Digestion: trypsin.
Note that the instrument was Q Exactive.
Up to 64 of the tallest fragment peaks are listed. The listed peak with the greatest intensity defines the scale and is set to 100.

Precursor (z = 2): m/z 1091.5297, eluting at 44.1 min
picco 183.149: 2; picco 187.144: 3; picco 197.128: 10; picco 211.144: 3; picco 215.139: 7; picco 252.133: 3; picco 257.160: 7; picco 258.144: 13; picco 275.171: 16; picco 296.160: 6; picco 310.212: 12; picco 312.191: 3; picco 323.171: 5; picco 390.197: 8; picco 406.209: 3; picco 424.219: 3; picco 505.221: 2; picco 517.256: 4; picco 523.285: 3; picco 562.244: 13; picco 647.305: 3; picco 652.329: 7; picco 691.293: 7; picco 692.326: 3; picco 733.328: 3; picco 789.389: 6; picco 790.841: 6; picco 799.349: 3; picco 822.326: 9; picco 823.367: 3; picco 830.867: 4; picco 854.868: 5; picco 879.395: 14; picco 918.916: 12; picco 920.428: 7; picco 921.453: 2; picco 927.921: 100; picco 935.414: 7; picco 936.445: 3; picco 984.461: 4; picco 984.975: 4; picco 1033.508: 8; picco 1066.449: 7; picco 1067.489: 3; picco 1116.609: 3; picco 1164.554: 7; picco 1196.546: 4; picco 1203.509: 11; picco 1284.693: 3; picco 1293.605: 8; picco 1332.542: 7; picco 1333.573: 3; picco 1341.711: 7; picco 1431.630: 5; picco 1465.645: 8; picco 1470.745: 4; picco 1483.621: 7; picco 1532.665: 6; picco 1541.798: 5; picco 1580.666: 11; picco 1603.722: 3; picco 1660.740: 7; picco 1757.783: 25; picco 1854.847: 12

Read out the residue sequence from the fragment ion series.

In neutral form, the 2+ precursor at m/z 1091.5297 has a mass of 2181.045 Da.

The y-ion series, read from the C-terminus, with a start of 19.018 (water plus a proton):
y2 275.171: +256.153 = tentatively K + Q, order unknown
y3 390.197: +115.026 = D
y4 505.221: +115.024 = D
y5 562.244: +57.023 = G
y6 691.293: +129.049 = E
y7 822.326: +131.033 = M
y8 935.414: +113.088 = L/I
y9 1066.449: +131.035 = M
y10 1203.509: +137.060 = H
y11 1332.542: +129.033 = E
y12 1431.630: +99.088 = V
y13 1532.665: +101.035 = T
y(n) 1660.740: +128.075 = tentatively K, or Q, or A + G, order unknown
y(n) 1757.783: +97.043 = P
y(n) 1854.847: +97.064 = P
Gap from the last y ion to MH+: 327.21 = a gap that this step does not resolve

b ions in order from the N-terminus, measured from a proton (1.007):
b2 215.139: +214.132 = tentatively L/I + T, order unknown
b(n) 1116.609: +901.470 = a gap that this step does not resolve

Joining the ladders at b 215.139 and y 1854.847: 113.07 = L/I

Together the steps give [gap 214.132]LPP[gap 128.075]TVEHMLMEGDD[gap 256.153], with each open stretch written as its mass. L stands for leucine or isoleucine, which have the same mass.

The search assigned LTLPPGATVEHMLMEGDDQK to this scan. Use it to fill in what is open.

214.132 Da is LT, whose residues add up to 214.132.
128.075 Da is GA, whose residues add up to 128.059.
256.153 Da is QK, whose residues add up to 256.154.
Calculated mass 2181.045 Da; observed 2181.045 Da.

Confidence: confident
Assigned peaks:
- 275.171: y2+
- 390.197: y3+
- 505.221: y4+
- 562.244: y5+
- 691.293: y6+
- 822.326: y7+
- 935.414: y8+
- 1066.449: y9+
- 1203.509: y10+
- 1332.542: y11+
- 1431.630: y12+
- 1532.665: y13+
- 1603.722: y14+
- 1660.740: y15+
- 830.867: y15++
- 1757.783: y16+
- 879.395: y16++
- 1854.847: y17+
- 927.921: y17++
- 984.461: y18++
- 215.139: b2+
- 1116.609: b11+
- 257.160: y2-H2O+
- 258.144: y2-NH3+
- 918.916: y17-H2O++
- 197.128: b2-H2O+
- 310.212: b3-H2O+
- 187.144: a2+
- 183.149: internal LP-CO
- 211.144: internal LP
- 252.133: internal PPG
- 312.191: internal TLP
- 323.171: internal PPGA
- 424.219: internal PPGAT
- 523.285: internal PPGATV
Further peaks fit a co-eluting peptide: VDVNTLAEGPASSLQLNEIGR/2 at m/z 1092.07, with y12+ 1284.693, y13+ 1341.711, y14+ 1470.745, y15+ 1541.798